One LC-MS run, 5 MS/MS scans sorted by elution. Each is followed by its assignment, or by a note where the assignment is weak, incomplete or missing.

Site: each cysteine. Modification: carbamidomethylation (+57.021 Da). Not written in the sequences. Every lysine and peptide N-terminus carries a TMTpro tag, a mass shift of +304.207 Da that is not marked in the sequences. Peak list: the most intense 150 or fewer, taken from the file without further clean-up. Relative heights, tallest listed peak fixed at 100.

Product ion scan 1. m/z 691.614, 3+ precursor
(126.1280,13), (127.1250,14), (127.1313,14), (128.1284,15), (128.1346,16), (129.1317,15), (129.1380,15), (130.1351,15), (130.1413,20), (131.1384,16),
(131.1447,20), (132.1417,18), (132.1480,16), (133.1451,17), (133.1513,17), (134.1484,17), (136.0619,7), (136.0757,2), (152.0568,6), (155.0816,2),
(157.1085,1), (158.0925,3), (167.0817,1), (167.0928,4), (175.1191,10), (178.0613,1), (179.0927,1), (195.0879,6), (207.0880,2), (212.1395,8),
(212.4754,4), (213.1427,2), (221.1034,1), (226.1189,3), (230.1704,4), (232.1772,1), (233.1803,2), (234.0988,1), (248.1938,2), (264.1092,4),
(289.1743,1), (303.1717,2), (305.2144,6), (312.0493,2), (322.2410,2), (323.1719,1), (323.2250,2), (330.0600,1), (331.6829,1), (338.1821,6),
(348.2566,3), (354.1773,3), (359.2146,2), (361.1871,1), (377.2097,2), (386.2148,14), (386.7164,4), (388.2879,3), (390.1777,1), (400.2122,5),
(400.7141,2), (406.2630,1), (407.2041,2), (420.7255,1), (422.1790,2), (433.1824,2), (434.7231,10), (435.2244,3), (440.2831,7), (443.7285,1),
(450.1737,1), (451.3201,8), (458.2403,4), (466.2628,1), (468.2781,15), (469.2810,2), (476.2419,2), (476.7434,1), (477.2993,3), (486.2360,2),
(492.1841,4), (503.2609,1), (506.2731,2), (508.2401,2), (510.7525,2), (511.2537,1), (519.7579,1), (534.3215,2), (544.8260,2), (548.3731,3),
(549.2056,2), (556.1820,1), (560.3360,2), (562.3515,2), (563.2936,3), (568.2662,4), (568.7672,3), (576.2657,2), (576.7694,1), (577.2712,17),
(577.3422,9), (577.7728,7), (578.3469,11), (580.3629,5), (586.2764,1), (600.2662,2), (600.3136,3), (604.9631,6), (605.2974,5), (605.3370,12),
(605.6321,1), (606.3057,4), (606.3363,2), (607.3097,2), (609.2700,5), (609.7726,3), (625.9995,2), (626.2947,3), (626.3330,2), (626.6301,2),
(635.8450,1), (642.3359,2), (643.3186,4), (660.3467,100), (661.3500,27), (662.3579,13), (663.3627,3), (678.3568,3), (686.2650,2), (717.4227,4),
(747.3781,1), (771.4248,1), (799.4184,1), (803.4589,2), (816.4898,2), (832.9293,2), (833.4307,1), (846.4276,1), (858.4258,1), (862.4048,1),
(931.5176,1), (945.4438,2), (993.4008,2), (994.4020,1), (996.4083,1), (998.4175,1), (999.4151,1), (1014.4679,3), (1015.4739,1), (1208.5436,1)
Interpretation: YHGHS[Phospho]M[Oxidation]SDPGVS[Phospho]YR (98%)
Formula: C76[13C]7H124N22[15N]2O32P2S; Bonds covered: 6 of 13; Source protein: Pyruvate dehydrogenase E1 component subunit alpha, somatic form, mitochondrial (Pdha1, P35486); Organism: Mus musculus
Identified fragments: tag reporter = 126.1280, tag reporter = 127.1250, tag reporter = 127.1313, tag reporter = 128.1284, tag reporter = 128.1346, tag reporter = 129.1317, tag reporter = 129.1380, tag reporter = 130.1351, tag reporter = 130.1413, tag reporter = 131.1384, tag reporter = 131.1447, tag reporter = 132.1417, tag reporter = 132.1480, tag reporter = 133.1451, tag reporter = 133.1513, tag reporter = 134.1484, Imm-Y = 136.0757, internal PG = 155.0816, y1-H2O = 157.1085, y1-NH3 = 158.0925, internal HG-CO = 167.0928, y1 = 175.1191, internal HG = 195.0879, b2++ = 303.1717, cleaved tag = 305.2144, b3++ = 331.6829, y2 = 338.1821, b4++ = 400.2122, b4++ isotope = 400.7141, y3-H3PO4 = 407.2041, b5-H3PO4++ = 434.7231, b5-H3PO4++ isotope = 435.2244, a1 = 440.2831, b1 = 468.2781, b1 isotope = 469.2810, y4-H3PO4 = 506.2731, b6-H3PO4++ = 508.2401, y5-H3PO4 = 563.2936, a2 = 577.3422, b2 = 605.3370, b2 isotope = 606.3363, b8-H3PO4++ = 609.2700, b8-H3PO4++ isotope = 609.7726, y6-H3PO4 = 660.3467, y6-H3PO4 isotope = 661.3500, y6-H3PO4 2nd isotope = 662.3579, y6-H3PO4 3rd isotope = 663.3627, a4 = 771.4248, b4 = 799.4184, y8-H3PO4 = 862.4048
Apparently also in the isolation window: TATPQQAQEVHEK (3+, m/z 692.38): y1 = 451.3201, b2 = 477.2993, b3 = 578.3469, y2 = 580.3629, y3 = 717.4227, b5 = 803.4589, y4 = 816.4898, b6 = 931.5176

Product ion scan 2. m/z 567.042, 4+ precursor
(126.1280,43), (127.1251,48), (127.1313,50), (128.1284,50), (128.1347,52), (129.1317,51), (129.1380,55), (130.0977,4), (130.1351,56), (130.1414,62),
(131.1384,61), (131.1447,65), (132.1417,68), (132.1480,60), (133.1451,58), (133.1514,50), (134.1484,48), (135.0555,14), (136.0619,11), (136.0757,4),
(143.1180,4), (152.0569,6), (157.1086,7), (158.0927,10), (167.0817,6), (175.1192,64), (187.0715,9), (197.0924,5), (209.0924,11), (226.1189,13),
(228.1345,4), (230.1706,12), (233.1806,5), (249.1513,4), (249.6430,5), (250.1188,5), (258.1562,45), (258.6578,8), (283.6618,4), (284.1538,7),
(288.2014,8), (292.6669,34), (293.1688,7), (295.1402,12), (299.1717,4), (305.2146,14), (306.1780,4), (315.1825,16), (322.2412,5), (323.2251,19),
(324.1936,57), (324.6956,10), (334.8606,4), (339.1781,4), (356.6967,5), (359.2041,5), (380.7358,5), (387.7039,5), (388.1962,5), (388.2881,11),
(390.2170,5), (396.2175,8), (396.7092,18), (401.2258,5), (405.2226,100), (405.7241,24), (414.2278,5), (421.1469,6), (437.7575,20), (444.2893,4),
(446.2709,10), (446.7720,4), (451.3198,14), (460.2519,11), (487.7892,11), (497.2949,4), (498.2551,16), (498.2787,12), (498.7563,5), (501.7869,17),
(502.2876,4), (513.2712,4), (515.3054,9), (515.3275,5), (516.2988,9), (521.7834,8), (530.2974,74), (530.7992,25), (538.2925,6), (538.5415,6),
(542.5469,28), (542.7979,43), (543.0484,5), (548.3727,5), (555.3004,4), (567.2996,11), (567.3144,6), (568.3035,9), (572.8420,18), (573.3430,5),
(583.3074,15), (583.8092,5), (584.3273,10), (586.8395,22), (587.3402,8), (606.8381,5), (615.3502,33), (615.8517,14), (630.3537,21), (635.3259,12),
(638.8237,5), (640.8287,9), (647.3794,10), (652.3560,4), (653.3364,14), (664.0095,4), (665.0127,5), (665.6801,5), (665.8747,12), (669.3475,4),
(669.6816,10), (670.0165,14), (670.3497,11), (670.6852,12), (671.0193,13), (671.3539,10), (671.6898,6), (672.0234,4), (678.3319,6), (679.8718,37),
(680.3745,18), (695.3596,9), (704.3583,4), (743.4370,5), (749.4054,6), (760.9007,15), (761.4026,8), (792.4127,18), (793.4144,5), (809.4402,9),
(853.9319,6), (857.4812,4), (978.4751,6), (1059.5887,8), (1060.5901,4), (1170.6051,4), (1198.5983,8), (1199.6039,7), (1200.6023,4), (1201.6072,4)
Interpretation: RADLNQGIGEPQS[Phospho]PSRR (99%)
Formula: C84[13C]7H155N30[15N]2O33P; Bonds covered: 10 of 16; Source protein: EF-hand domain-containing protein D2 (Efhd2, Q9D8Y0); Organism: Mus musculus
Identified fragments: tag reporter = 126.1280, tag reporter = 127.1251, tag reporter = 127.1313, tag reporter = 128.1284, tag reporter = 128.1347, tag reporter = 129.1317, tag reporter = 129.1380, tag reporter = 130.1351, tag reporter = 130.1414, tag reporter = 131.1384, tag reporter = 131.1447, tag reporter = 132.1417, tag reporter = 132.1480, tag reporter = 133.1451, tag reporter = 133.1514, tag reporter = 134.1484, y1-H2O = 157.1086, y1-NH3 = 158.0927, y1 = 175.1192, internal AD = 187.0715, internal PQ = 226.1189, internal LN = 228.1345, y4-H2O++ = 249.1513, y4-NH3++ = 249.6430, y4++ = 258.1562, y4++ isotope = 258.6578, y5-H3PO4++ = 292.6669, y5-H3PO4++ isotope = 293.1688, internal QGI = 299.1717, cleaved tag = 305.2146, b3++ = 324.1936, b3++ isotope = 324.6956, y6-H3PO4++ = 356.6967, b4++ = 380.7358, y3-NH3 = 401.2258, y7-H3PO4++ = 405.2226, y7-H3PO4++ isotope = 405.7241, b5++ = 437.7575, y4-H2O = 497.2949, y9-H3PO4++ = 498.2551, y4-NH3 = 498.2787, y9-H3PO4++ isotope = 498.7563, b6++ = 501.7869, b6++ isotope = 502.2876, y4 = 515.3054, b2-NH3 = 515.3275, b7-NH3++ = 521.7834, b7++ = 530.2974, b7++ isotope = 530.7992, p-H3PO4++++ = 542.5469, p-H3PO4++++ isotope = 542.7979, p-H3PO4++++ 2nd isotope = 543.0484, y11-H3PO4++ = 583.3074, y11-H3PO4++ isotope = 583.8092, y5-H3PO4 = 584.3273, b8++ = 586.8395, b8++ isotope = 587.3402, b9-NH3++ = 606.8381, b9++ = 615.3502, b9++ isotope = 615.8517, b3-NH3 = 630.3537, b3 = 647.3794, b10++ = 679.8718, b10++ isotope = 680.3745, y13-H3PO4++ = 704.3583, b4-NH3 = 743.4370, y14-H3PO4++ = 760.9007, y14-H3PO4++ isotope = 761.4026, y7-H3PO4 = 809.4402, y16-H3PO4++ = 853.9319, b5-NH3 = 857.4812, b7 = 1059.5887, b7 isotope = 1060.5901

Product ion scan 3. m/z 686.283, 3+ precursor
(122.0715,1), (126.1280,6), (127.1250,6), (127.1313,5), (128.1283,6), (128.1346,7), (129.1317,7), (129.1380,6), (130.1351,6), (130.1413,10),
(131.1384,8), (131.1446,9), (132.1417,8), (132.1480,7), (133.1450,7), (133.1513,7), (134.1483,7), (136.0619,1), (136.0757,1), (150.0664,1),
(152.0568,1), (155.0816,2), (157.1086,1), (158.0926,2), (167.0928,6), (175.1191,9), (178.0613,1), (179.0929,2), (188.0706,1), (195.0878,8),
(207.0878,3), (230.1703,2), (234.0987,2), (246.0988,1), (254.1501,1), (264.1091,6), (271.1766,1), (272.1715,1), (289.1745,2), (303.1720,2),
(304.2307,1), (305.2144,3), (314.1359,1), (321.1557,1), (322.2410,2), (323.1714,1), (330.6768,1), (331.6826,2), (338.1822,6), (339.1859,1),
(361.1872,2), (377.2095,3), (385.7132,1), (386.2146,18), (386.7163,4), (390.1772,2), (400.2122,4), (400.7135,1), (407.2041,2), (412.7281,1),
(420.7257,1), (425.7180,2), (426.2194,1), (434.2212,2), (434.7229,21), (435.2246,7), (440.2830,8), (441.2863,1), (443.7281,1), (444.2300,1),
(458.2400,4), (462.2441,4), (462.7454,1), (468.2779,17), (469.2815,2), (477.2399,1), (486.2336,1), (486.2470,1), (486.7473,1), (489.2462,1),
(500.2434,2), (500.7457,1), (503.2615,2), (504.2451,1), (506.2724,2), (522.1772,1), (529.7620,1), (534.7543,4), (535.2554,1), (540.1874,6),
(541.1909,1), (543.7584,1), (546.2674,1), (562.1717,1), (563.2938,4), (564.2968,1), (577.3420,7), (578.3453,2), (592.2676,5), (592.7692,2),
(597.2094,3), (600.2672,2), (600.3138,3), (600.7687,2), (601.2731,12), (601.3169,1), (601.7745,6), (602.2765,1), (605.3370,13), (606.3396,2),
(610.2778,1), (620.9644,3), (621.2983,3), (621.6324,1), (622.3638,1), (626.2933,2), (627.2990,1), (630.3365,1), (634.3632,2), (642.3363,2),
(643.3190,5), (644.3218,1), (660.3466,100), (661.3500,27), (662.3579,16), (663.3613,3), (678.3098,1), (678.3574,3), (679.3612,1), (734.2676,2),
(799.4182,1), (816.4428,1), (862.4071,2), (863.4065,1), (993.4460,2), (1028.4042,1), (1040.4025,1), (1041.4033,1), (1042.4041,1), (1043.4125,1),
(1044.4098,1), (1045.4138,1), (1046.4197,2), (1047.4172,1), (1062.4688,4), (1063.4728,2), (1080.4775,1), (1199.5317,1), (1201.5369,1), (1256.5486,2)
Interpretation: YHGHS[Phospho]MSDPGVS[Phospho]YR (99%)
Formula: C76[13C]7H124N22[15N]2O31P2S; Bonds covered: 6 of 13; Source protein: Pyruvate dehydrogenase E1 component subunit alpha, somatic form, mitochondrial (Pdha1, P35486); Organism: Mus musculus
Identified fragments: tag reporter = 126.1280, tag reporter = 127.1250, tag reporter = 127.1313, tag reporter = 128.1283, tag reporter = 128.1346, tag reporter = 129.1317, tag reporter = 129.1380, tag reporter = 130.1351, tag reporter = 130.1413, tag reporter = 131.1384, tag reporter = 131.1446, tag reporter = 132.1417, tag reporter = 132.1480, tag reporter = 133.1450, tag reporter = 133.1513, tag reporter = 134.1483, Imm-Y = 136.0757, internal PG = 155.0816, y1-H2O = 157.1086, y1-NH3 = 158.0926, internal HG-CO = 167.0928, y1 = 175.1191, internal HG = 195.0878, internal PGV = 254.1501, b2++ = 303.1720, cleaved tag = 305.2144, y2-NH3 = 321.1557, y6-H3PO4++ = 330.6768, b3++ = 331.6826, y2 = 338.1822, y2 isotope = 339.1859, b4++ = 400.2122, b4++ isotope = 400.7135, y3-H3PO4 = 407.2041, b5-H3PO4++ = 434.7229, b5-H3PO4++ isotope = 435.2246, a1 = 440.2830, a1 isotope = 441.2863, b1 = 468.2779, b1 isotope = 469.2815, b6-H3PO4++ = 500.2434, b6-H3PO4++ isotope = 500.7457, y4-H3PO4 = 506.2724, b7-H3PO4++ = 543.7584, y5-H3PO4 = 563.2938, y5-H3PO4 isotope = 564.2968, a2 = 577.3420, a2 isotope = 578.3453, b8-H3PO4++ = 601.2731, b8-H3PO4++ isotope = 601.7745, b8-H3PO4++ 2nd isotope = 602.2765, b2 = 605.3370, b2 isotope = 606.3396, a3 = 634.3632, y6-H3PO4 = 660.3466, y6-H3PO4 isotope = 661.3500, y6-H3PO4 2nd isotope = 662.3579, y6-H3PO4 3rd isotope = 663.3613, b10-H3PO4++ = 678.3098, b4 = 799.4182, y8-H3PO4 = 862.4071, y8-H3PO4 isotope = 863.4065, y9-H3PO4 = 993.4460, b8-H3PO4 = 1201.5369

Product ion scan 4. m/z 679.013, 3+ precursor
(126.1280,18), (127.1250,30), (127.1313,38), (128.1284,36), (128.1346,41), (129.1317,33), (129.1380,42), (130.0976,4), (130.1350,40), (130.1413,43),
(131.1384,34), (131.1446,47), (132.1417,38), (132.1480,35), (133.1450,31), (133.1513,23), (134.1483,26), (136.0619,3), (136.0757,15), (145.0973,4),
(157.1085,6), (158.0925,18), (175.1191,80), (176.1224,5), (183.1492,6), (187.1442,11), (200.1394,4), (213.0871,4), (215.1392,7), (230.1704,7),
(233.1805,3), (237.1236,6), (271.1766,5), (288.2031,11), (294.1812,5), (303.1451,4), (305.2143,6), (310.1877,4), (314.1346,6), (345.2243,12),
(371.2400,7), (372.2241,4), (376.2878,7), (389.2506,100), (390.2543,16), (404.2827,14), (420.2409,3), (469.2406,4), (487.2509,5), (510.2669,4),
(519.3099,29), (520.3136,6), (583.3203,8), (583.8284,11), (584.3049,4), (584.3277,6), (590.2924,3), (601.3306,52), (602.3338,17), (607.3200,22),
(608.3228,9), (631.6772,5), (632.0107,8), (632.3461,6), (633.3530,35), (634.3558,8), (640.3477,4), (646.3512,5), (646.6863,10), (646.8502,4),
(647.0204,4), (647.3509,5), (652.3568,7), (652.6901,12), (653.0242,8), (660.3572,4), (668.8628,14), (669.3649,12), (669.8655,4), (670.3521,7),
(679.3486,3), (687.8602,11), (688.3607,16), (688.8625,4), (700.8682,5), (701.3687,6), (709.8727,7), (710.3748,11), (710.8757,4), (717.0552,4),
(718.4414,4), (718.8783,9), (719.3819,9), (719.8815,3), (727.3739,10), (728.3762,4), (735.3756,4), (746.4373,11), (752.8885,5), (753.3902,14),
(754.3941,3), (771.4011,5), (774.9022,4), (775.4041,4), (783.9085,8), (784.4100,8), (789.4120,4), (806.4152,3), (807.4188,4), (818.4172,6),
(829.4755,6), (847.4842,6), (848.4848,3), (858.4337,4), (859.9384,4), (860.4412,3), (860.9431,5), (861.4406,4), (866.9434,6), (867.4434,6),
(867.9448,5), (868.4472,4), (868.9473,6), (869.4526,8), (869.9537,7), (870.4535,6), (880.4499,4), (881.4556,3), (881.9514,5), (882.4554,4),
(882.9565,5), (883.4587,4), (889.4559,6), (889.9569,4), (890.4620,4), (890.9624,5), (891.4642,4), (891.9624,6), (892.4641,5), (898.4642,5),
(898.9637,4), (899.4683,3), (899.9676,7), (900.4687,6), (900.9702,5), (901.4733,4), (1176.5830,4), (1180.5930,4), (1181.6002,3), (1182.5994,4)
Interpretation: VDNLTYRTS[Phospho]PDTLR (70%); else VDNLTYRT[Phospho]SPDTLR (25%)
The peaks do not settle the modification site.
Source protein: Serine/arginine-rich splicing factor 2 (Srsf2, Q62093); Organism: Mus musculus
Identified fragments for the leading candidate: tag reporter = 126.1280, tag reporter = 127.1250, tag reporter = 127.1313, tag reporter = 128.1284, tag reporter = 128.1346, tag reporter = 129.1317, tag reporter = 129.1380, tag reporter = 130.1350, tag reporter = 130.1413, tag reporter = 131.1384, tag reporter = 131.1446, tag reporter = 132.1417, tag reporter = 132.1480, tag reporter = 133.1450, tag reporter = 133.1513, tag reporter = 134.1483, Imm-Y = 136.0757, y1-H2O = 157.1085, y1-NH3 = 158.0925, y1 = 175.1191, y1 isotope = 176.1224, internal LT-CO = 187.1442, internal PD = 213.0871, internal LT = 215.1392, y2-NH3 = 271.1766, y2 = 288.2031, cleaved tag = 305.2143, internal PDT = 314.1346, y3-H2O = 371.2400, y3-NH3 = 372.2241, a1 = 376.2878, y3 = 389.2506, y3 isotope = 390.2543, b1 = 404.2827, y4-NH3 = 487.2509, b2 = 519.3099, b2 isotope = 520.3136, y5-H2O = 583.3203, b7++ = 583.8284, y5-NH3 = 584.3049, b7++ isotope = 584.3277, y5 = 601.3306, y5 isotope = 602.3338, b3 = 633.3530, b3 isotope = 634.3558, p-H3PO4+++ = 646.3512, p-H3PO4+++ isotope = 646.6863, p-H3PO4+++ 2nd isotope = 647.0204, p-H3PO4+++ 3rd isotope = 647.3509, b9-H3PO4++ = 668.8628, b9-H3PO4++ isotope = 669.3649, b9-H3PO4++ 2nd isotope = 669.8655, y6-H3PO4 = 670.3521, y12-H3PO4++ = 709.8727, y12-H3PO4++ isotope = 710.3748, y12-H3PO4++ 2nd isotope = 710.8757, a4 = 718.4414, b4 = 746.4373, y7-H3PO4 = 771.4011, b11-H3PO4++ = 774.9022, b11-H3PO4++ isotope = 775.4041, b5-H2O = 829.4755, b5 = 847.4842, b5 isotope = 848.4848

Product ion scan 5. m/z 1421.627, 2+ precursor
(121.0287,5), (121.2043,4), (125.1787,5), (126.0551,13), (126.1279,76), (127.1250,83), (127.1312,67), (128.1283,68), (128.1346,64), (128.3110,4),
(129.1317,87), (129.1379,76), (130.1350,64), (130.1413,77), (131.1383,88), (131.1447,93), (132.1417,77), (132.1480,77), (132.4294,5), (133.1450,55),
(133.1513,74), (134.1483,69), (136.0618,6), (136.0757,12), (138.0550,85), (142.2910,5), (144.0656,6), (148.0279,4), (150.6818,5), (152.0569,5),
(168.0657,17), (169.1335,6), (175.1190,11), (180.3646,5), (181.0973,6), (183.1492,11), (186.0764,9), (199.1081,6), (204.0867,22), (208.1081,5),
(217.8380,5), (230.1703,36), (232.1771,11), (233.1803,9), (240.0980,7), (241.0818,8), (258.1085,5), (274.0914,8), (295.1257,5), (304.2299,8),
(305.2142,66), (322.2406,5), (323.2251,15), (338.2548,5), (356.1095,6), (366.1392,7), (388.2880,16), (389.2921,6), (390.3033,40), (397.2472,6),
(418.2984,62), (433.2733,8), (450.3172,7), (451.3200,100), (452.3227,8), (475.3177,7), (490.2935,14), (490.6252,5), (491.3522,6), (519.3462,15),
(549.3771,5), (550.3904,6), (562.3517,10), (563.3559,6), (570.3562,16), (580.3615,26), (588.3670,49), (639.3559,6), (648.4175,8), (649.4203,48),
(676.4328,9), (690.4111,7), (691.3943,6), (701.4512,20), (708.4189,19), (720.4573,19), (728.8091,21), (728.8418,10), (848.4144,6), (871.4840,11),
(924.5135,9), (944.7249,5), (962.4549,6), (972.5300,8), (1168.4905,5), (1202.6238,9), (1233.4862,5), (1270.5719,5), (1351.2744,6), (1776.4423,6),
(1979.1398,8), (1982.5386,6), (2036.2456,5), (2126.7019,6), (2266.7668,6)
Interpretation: LTS[Phospho]IGS[Phospho]DEDEETETYQEK (98%)
Formula: C101[13C]14H184N22[15N]4O52P2; Bonds covered: 8 of 17
Identified fragments: tag reporter = 126.1279, tag reporter = 127.1250, tag reporter = 127.1312, tag reporter = 128.1283, tag reporter = 128.1346, tag reporter = 129.1317, tag reporter = 129.1379, tag reporter = 130.1350, tag reporter = 130.1413, tag reporter = 131.1383, tag reporter = 131.1447, tag reporter = 132.1417, tag reporter = 132.1480, tag reporter = 133.1450, tag reporter = 133.1513, tag reporter = 134.1483, Imm-Y = 136.0757, cleaved tag = 305.2142, a1 = 390.3033, b1 = 418.2984, y1 = 451.3200, y1 isotope = 452.3227, a2 = 491.3522, b2 = 519.3462, y2-H2O = 562.3517, y2-H2O isotope = 563.3559, y2 = 580.3615, b3-H3PO4 = 588.3670, y3-H2O = 690.4111, y3-NH3 = 691.3943, b4-H3PO4 = 701.4512, y3 = 708.4189, y4 = 871.4840, y5 = 972.5300, y7 = 1202.6238

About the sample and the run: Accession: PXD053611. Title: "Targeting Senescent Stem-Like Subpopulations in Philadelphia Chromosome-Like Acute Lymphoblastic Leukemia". Source species: Mus musculus. Conditions of this sample: run type: fraction series; material: leukemia cells from xenograft; health: CRLF2-rearranged Ph-like B-cell acute lymphoblastic leukemia; treatment: ruxolitinib in vivo; extract: TiO2 phosphopeptide enrichment; mixed channels: ruxolitinib 0, 3, 7, 28, 56 days in two xenograft models; fraction: 7. The proteins were cleaved with trypsin. The measurements used Q Exactive HF as the mass spectrometer and HCD for fragmentation.